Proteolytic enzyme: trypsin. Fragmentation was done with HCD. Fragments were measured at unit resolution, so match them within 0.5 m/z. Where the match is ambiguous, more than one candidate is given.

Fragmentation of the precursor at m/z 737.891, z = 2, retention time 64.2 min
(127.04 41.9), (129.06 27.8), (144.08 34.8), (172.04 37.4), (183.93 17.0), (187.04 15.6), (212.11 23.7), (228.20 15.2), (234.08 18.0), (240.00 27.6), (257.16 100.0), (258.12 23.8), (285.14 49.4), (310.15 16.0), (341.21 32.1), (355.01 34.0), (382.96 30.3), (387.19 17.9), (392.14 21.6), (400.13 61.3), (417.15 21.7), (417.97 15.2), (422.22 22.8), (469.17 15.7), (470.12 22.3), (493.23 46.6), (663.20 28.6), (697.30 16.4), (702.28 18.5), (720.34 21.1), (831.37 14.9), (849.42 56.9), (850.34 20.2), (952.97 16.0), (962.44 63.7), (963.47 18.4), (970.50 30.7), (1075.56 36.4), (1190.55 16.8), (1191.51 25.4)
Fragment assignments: 234.08 [y(2)] | 392.14 [y(4)] | 493.23 [y(5)] | 663.20 [y(7)] | 720.34 [y(8)] | 849.42 [y(9)] | 962.44 [y(10)] | 1075.56 [y(11)] | 1190.55 [y(12)] | 172.04 [b(1)] | 285.14 [b(2)] | 400.13 [b(3)] | 129.06 [y(1)-18] | 702.28 [y(8)-18] | 831.37 [y(9)-18] | 144.08 [a(1)] | 257.16 [a(2)] | 850.34 [y(9) M+1] | 963.47 [y(10) M+1]
Best match: (+57.02)-NLDLLEGAVTSASK
Estimated confidence: good, 85%
Modified residues: carbamidomethylation on the N-terminus; Molecular formula: C62H107N17O24; Calculated monoisotopic mass: 1473.7675 Da; Intensity explained: 59%; Bond coverage: 10 of 13; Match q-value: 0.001; Measured neutral mass: 1473.767 Da